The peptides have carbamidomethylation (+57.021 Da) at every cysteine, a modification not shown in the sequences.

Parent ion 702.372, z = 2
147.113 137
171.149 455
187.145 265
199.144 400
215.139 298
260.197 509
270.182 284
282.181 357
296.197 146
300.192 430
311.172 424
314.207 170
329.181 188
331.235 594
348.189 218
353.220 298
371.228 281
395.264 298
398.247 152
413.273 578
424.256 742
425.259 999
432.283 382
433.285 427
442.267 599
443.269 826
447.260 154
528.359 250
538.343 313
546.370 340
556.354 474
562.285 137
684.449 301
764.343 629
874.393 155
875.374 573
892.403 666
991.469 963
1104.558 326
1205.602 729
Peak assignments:
m/z 147.113: y1
m/z 348.189: y3
m/z 447.260: y4
m/z 562.285: y5
m/z 764.343: y7
m/z 892.403: y8
m/z 991.469: y9
m/z 1104.558: y10
m/z 1205.602: y11
m/z 199.144: b2
m/z 300.192: b3
m/z 413.273: b4
m/z 874.393: y8-H2O
m/z 875.374: y8-NH3
m/z 282.181: b3-H2O
m/z 395.264: b4-H2O
m/z 171.149: a2
m/z 187.145: int TL-CO
m/z 215.139: int TL
m/z 296.197: int VTL-H2O
m/z 314.207: int VTL
m/z 442.267: int TLVQ
Match: VVTLVQSDDVNSK (confidence 99%)
Mods: none
Molecular formula: C59H102N16O23
Theoretical neutral mass: 1402.7304 Da
Backbone bonds with an ion: 9 of 12
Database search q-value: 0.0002
Organism: Trichoplusia ni
Measured neutral mass: 1402.729 Da
Order taken from the database: S7-D8, N11-S12

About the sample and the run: Organisms in this study: Spodoptera frugiperda and Trichoplusia ni. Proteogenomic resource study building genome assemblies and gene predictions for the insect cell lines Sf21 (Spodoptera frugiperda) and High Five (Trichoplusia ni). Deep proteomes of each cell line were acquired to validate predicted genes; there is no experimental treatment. Conditions of this sample: strain: High Five; material: cells; extract: tryptic peptides, high pH reversed-phase prefractionated; method: MaxQuant Andromeda peak list, HCD FTMS. Proteins were cut into peptides with trypsin. Fragment m/z values are singly charged equivalents where a charge could be assigned, and as recorded otherwise.